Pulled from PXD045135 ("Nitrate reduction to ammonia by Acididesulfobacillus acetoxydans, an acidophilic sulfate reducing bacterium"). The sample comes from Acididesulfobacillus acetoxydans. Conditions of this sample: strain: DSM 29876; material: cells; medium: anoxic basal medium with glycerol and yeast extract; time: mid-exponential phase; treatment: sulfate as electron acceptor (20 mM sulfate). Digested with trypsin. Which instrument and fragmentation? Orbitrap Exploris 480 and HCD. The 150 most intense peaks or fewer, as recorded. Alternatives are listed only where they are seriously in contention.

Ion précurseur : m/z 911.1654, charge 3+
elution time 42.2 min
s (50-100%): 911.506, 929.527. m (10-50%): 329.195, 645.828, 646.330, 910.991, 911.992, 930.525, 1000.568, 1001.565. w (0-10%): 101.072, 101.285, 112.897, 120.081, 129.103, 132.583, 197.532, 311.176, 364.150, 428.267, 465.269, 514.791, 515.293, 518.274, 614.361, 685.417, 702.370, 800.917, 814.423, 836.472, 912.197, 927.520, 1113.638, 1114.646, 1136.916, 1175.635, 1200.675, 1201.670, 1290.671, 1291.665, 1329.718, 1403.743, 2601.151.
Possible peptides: {"TM[+15.9949]LRPQAITFDIQSLAPFAVSVPGR": "very strong"}
PTMs: oxidation on M2
Elemental formula: C123H199N33O35S
Theoretical neutral mass: 2730.4527 Da
Precursor mass error: +7.9 ppm
Intensity explained: 62%
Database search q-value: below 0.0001
Protein: YopX protein (DEACI_1150, A0A8S0XAZ1)
Protein's organism: Acididesulfobacillus acetoxydans
Residues whose order the peaks leave open: T1-R4, P5-A7, P17-F18, P23-R25
Interpreted peaks:
ion	m/z
y3	329.195
y4	428.267
y5	515.293
y6	614.361
y7	685.417
y9	929.527
y9^2	465.269
y10	1000.568
y11	1113.638
y12	1200.675
b4	518.274
b7	814.423
b8	927.520
b9^2	514.791
b10	1175.635
b11	1290.671
b11^2	645.828
b12	1403.743
b12^2	702.370
b14-H2O^2	800.917
internal TFD	364.150
immonium Q	101.072
immonium F	120.081
b11^2 isotope	646.330
y9 isotope	930.525
y10 isotope	1001.565
y11 isotope	1114.646
y12 isotope	1201.670
b11 isotope	1291.665